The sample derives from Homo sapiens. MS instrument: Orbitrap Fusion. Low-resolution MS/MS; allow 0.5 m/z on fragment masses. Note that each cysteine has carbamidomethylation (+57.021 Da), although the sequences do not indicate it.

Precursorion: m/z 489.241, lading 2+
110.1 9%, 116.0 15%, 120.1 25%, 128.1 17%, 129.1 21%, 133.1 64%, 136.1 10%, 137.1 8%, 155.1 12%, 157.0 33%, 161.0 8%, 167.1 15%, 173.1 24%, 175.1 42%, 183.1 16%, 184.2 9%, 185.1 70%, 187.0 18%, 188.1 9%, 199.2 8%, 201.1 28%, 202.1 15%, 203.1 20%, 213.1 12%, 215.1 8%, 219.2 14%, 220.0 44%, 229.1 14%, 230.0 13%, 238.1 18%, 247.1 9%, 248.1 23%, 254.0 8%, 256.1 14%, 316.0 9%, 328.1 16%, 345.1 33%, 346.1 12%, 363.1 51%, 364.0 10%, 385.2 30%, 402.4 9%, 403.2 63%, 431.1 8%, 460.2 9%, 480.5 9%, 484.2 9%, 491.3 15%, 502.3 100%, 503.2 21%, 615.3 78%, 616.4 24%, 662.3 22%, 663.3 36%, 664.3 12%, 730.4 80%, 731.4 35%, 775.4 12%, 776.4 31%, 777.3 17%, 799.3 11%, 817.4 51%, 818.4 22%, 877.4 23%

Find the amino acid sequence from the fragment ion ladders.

The precursor ion at m/z 489.241 carries charge 2+, so its neutral mass is 976.467 Da.

In the y series, reading runs from the C-terminus and begins at water plus a proton (19.018):
y 185.1: +166.1 = a gap that this step does not resolve
y 256.1: +71.0 = A
y 403.2: +147.1 = F
y 502.3: +99.1 = V
y 615.3: +113.0 = L/I
y 730.4: +115.1 = D
y 817.4: +87.0 = S
Interval from the last y ion to the full peptide (MH+): 160.1 = C(+57.02)

b ladder from the N-terminus, baseline proton = 1.007:
b2 248.1: +247.1 = tentatively C(+57.02) + S, order unknown
b3 363.1: +115.0 = D

From these steps alone: CSDLVFA[166.1]. I and L are not distinguished.

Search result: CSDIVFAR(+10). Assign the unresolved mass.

166.1 Da is R(+10), whose residues add up to 166.109.
Whole peptide: calculated 976.468 Da, measured 976.467.

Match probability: 0.99
Ion assignments: 120.1 imm(F); 133.1 a1; 167.1 y1-H2O; 185.1 y1; 220.0 a2; 238.1 y2-H2O; 248.1 b2; 256.1 y2; 345.1 b3-H2O; 363.1 b3; 364.0 b3 iso1; 385.2 y3-H2O; 403.2 y3; 480.5 parent-H2O++; 502.3 y4; 503.2 y4 iso1; 615.3 y5; 616.4 y5 iso1; 730.4 y6; 731.4 y6 iso1; 775.4 b7-H2O; 817.4 y7; 818.4 y7 iso1